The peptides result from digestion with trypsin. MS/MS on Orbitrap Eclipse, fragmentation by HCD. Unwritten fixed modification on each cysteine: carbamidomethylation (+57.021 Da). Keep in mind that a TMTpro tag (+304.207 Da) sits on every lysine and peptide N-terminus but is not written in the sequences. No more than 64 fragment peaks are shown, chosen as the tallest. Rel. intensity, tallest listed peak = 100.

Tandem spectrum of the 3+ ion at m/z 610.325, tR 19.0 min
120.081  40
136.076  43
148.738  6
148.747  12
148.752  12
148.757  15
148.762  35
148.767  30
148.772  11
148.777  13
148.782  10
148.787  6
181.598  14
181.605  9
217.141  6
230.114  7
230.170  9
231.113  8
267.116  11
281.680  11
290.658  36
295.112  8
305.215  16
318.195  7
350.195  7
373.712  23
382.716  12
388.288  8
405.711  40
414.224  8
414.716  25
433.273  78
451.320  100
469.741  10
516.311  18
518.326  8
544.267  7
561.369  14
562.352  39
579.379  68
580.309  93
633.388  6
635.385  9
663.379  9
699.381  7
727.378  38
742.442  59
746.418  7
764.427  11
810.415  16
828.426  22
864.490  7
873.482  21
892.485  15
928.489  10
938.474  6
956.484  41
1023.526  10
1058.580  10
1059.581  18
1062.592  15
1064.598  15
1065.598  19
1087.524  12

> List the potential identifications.
QM[Oxidation]FTQMYQK
Conf.: very strong
Competing matches: none found

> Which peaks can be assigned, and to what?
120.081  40 Imm-F
136.076  43 Imm-Y
148.738  6 ?
148.747  12 ?
148.752  12 ?
148.757  15 ?
148.762  35 ?
148.767  30 ?
148.772  11 ?
148.777  13 ?
148.782  10 ?
148.787  6 ?
181.598  14 ?
181.605  9 ?
217.141  6 ?
230.114  7 int. TQ
230.170  9 ?
231.113  8 ?
267.116  11 int. M[Oxidation]F-CO
281.680  11 y(2)-NH3++
290.658  36 ?
295.112  8 int. M[Oxidation]F
305.215  16 intact tag
318.195  7 ?
350.195  7 ?
373.712  23 ?
382.716  12 ?
388.288  8 ?
405.711  40 ?
414.224  8 ?
414.716  25 ?
433.273  78 b(1)
451.320  100 y(1)
469.741  10 ?
516.311  18 b(2)-CH4SO
518.326  8 ?
544.267  7 ?
561.369  14 y(2)-H2O
562.352  39 y(2)-NH3
579.379  68 y(2)
580.309  93 b(2)
633.388  6 ?
635.385  9 ?
663.379  9 b(3)-CH4SO
699.381  7 a(3)
727.378  38 b(3)
742.442  59 y(3)
746.418  7 ?
764.427  11 b(4)-CH4SO
810.415  16 b(4)-H2O
828.426  22 b(4)
864.490  7 ?
873.482  21 y(4)
892.485  15 b(5)-CH4SO
928.489  10 a(5)
938.474  6 b(5)-H2O
956.484  41 b(5)
1023.526  10 b(6)-CH4SO
1058.580  10 ?
1059.581  18 ?
1062.592  15 ?
1064.598  15 ?
1065.598  19 ?
1087.524  12 b(6)

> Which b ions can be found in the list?
b1, b2, b3, b4, b5 and b6.

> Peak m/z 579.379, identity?
That peak, m/z 579.379, is y(2): the last 2 residues (QK), charge 1+.

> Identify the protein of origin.
Annexin A7 (Anxa7, Q07076), residues 431 to 439.

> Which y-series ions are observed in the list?
y1, y2, y3 and y4.